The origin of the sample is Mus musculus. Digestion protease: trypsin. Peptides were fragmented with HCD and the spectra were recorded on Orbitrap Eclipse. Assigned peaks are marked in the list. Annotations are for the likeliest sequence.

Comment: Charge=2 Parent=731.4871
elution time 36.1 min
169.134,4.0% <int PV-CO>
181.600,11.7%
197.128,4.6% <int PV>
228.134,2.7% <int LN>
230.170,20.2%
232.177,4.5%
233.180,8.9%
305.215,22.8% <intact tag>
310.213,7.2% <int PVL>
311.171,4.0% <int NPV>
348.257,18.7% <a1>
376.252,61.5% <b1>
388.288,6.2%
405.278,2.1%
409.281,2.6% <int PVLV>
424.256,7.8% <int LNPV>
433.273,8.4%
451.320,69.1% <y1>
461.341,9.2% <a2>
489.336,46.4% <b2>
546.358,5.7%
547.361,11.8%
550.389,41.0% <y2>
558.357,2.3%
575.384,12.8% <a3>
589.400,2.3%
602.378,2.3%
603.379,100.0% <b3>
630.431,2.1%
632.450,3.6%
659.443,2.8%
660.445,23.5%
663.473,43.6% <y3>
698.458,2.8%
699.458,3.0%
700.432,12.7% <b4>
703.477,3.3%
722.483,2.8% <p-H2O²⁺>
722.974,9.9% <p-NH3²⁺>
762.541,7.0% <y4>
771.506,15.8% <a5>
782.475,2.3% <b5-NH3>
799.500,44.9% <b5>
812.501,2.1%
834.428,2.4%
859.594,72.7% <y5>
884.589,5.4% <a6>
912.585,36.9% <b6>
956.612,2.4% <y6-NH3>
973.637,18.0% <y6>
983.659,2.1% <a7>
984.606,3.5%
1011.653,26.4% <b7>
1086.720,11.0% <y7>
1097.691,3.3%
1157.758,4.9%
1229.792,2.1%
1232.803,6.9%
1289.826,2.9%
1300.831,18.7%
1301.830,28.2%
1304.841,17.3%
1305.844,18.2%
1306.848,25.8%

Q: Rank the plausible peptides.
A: [TMTpro]-ALNPVLVK[TMTpro] - confident, 99%

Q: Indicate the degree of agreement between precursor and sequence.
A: With a calculated m/z of 731.4861, the error comes to +1.4 ppm.

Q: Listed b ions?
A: b1, b2, b3, b4, b5, b6 and b7.